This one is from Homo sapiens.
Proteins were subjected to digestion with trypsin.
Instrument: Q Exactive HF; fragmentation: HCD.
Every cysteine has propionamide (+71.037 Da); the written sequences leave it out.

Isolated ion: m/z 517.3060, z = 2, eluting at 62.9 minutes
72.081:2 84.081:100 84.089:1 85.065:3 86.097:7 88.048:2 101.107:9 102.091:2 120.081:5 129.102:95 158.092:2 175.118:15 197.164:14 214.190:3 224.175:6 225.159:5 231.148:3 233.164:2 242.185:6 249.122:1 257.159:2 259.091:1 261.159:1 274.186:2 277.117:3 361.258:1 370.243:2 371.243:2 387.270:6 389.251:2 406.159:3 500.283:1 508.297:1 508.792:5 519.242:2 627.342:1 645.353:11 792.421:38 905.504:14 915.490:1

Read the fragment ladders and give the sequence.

Neutral mass 1032.597 Da (precursor m/z 517.3060, 2+).

Here is the y series, read from the C-terminus and starting from water plus a proton (19.018):
y1 175.118: +156.100 = R
y2 274.186: +99.068 = V
y3 387.270: +113.084 = L/I
y5 645.353: +258.083 = a gap consistent with E + E
y6 792.421: +147.068 = F
y7 905.504: +113.083 = L/I
Gap between the last y ion and the whole peptide (MH+): 128.10 = K

b series (read from the N-terminus; start 1.007, a proton):
b2 242.185: +241.178 = a gap, perhaps K + L/I
b3 389.251: +147.066 = F

Combined: KLF<gap 258.083>LVR. These steps give only the mass of each gap. L = Leu or Ile.

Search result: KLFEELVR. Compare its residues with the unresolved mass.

Gap 258.083 -> EE (258.085)
Total: 1032.597 Da calculated, 1032.597 Da from the precursor.

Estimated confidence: 99%
Assigned peaks: 72.08 immonium V, 84.08 immonium K-NH3, 86.10 immonium L/I, 101.11 a1, 120.08 immonium F, 158.09 y1-NH3, 175.12 y1, 214.19 a2, 224.18 b2-H2O, 225.16 b2-NH3, 242.19 b2, 257.16 y2-NH3, 274.19 y2, 361.26 a3, 370.24 y3-NH3, 371.24 b3-H2O, 387.27 y3, 389.25 b3, 406.16 int. FEE, 500.28 b4-H2O, 508.30 precursor-H2O 2+, 508.79 precursor-NH3 2+, 519.24 int. LFEE, 627.34 y5-H2O, 645.35 y5, 792.42 y6, 905.50 y7